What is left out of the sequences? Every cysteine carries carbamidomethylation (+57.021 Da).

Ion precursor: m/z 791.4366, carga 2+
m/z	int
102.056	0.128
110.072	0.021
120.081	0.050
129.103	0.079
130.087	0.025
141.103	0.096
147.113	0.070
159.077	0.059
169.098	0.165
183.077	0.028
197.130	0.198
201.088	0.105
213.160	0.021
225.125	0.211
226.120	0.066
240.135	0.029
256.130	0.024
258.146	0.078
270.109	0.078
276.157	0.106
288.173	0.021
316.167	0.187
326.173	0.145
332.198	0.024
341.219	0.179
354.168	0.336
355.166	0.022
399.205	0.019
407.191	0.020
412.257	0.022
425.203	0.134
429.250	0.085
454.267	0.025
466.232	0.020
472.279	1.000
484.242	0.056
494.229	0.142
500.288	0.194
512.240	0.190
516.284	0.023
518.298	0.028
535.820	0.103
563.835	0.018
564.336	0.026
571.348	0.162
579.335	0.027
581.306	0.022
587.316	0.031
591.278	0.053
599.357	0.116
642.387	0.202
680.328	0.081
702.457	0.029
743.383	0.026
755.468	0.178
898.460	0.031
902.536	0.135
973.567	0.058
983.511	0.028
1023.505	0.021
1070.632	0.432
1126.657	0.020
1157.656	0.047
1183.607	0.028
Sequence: [-17.0265]-QLEASPAFLAVPVEK (near certain)
Monoisotopic mass: 1580.8450 Da; Precursor error: +8.6 ppm; Intensity explained: 87%; Protein match: Alpha-2-macroglobulin (A2M, P01023); Residues whose order the peaks leave open: Q1-L2, P12-V13
Ions assigned: {"472.279": "y4", "1070.632": "y10", "354.168": "b3", "225.125": "b2", "642.387": "y6", "197.130": "a2", "500.288": "int PAFLA", "512.240": "b5", "316.167": "int PAF", "755.468": "y7", "169.098": "int PA", "571.348": "y5", "326.173": "a3", "494.229": "b5-H2O", "902.536": "y8", "425.203": "b4", "102.056": "E immonium", "599.357": "int PAFLAV", "276.157": "y2", "201.088": "int EA", "535.820": "y10++", "141.103": "int PA-CO", "429.250": "int PAFL", "680.328": "b7", "129.103": "y1-H2O", "258.146": "y2-H2O", "147.113": "y1", "159.077": "int AS", "973.567": "y9", "484.242": "a5", "591.278": "b6-H2O", "120.081": "F immonium", "1157.656": "y11", "183.077": "int EA-H2O", "579.335": "y11++", "454.267": "y4-H2O", "130.087": "y1-NH3", "332.198": "int AFL", "256.130": "int ASP", "407.191": "b4-H2O"}

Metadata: Species sampled: Homo sapiens. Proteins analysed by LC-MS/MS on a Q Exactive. Recorded for this sample: method: Q Exactive, LC-MS/MS. Fragment ions were generated by HCD.